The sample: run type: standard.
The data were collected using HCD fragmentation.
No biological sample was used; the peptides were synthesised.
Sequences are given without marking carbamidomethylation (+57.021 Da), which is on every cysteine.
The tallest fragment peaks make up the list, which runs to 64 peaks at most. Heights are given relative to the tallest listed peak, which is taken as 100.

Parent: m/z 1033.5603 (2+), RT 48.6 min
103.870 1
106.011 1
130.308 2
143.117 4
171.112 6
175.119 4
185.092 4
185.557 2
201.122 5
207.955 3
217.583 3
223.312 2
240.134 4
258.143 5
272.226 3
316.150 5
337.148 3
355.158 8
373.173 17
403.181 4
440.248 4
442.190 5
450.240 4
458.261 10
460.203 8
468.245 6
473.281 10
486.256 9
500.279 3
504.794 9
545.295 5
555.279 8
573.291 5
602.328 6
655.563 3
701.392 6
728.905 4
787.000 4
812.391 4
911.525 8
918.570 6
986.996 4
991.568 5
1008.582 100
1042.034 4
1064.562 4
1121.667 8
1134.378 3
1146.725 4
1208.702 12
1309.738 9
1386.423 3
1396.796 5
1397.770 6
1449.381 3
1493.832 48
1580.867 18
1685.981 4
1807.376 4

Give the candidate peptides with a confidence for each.
GLSDISPSTSLPPLVEGQLR
How sure: 99%

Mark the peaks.
143.12 [a2]; 171.11 [b2]; 175.12 [y1]; 185.09 [internal-SP]; 201.12 [internal-LS]; 240.13 [b3-H2O]; 258.14 [b3]; 316.15 [internal-LSD]; 355.16 [b4-H2O]; 373.17 [b4]; 403.18 [internal-SDIS]; 458.26 [a5]; 468.25 [b5-H2O]; 473.28 [y4]; 486.26 [b5]; 545.30 [a6]; 555.28 [b6-H2O]; 573.29 [b6]; 602.33 [y5]; 701.39 [y6]; 911.53 [y8]; 991.57 [y9-NH3]; 1008.58 [y9]; 1121.67 [y10]; 1208.70 [y11]; 1309.74 [y12]; 1396.80 [y13]; 1493.83 [y14]; 1580.87 [y15]

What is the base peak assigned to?
The ion observed at m/z 1008.582 is y9. It represents the last 9 residues (PPLVEGQLR), charge 1+.

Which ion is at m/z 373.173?
m/z 373.173 is due to b4, that is, the first 4 residues (GLSD), charge 1+.